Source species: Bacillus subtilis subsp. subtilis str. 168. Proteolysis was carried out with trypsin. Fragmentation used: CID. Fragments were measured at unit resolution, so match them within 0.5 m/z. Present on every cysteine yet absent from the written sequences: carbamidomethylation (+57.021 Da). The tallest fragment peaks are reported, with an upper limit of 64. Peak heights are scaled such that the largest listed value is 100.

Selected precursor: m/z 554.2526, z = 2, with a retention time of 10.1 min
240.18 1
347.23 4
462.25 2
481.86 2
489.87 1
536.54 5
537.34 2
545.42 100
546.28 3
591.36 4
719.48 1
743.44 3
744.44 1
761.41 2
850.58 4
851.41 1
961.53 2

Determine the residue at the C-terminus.
Lysine, written K.

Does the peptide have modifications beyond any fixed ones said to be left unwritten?
No, none.

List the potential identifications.
EQMKEDAEK (99%)

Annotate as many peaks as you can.
m/z 347.23: y3
m/z 591.36: y5
m/z 850.58: y7
m/z 761.41: b6
m/z 240.18: b2-18
m/z 743.44: b6-18
m/z 545.42: p-18^2
m/z 851.41: y7 13C